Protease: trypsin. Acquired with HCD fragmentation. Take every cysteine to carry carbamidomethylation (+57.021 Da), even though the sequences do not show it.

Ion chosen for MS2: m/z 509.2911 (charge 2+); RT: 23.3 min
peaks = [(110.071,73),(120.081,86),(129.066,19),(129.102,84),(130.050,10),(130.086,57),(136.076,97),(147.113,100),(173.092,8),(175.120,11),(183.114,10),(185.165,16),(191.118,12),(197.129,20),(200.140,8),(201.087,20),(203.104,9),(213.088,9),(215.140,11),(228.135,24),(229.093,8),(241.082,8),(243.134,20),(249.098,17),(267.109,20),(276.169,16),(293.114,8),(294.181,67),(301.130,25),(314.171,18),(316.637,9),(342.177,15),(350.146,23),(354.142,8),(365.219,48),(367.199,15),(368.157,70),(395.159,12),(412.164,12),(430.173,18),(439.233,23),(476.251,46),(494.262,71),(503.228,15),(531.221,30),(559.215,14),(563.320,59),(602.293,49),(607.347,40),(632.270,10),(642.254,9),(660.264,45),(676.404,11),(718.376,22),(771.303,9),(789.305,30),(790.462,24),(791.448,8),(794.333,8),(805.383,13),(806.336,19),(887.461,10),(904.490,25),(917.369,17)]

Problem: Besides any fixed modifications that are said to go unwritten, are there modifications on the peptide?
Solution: Negative.

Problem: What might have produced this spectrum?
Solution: INNLPVGYK (0.99)

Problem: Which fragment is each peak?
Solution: [(129.102, "y1-H2O+"), (130.086, "y1-NH3+"), (136.076, "imm(Y)"), (147.113, "y1+"), (200.140, "a2+"), (228.135, "b2+"), (342.177, "b3+"), (367.199, "y3+"), (439.233, "internal NNLP"), (563.320, "y5+"), (676.404, "y6+"), (887.461, "y8-NH3+"), (904.490, "y8+")]
Likely also present: TEHYEEQIEAFK (3+, m/z 508.57): y2+ 294.181, y3+ 365.219, b3+ 368.157, y4+ 494.262, b4+ 531.221, y5+ 607.347, b5+ 660.264, b6+ 789.305, b7+ 917.369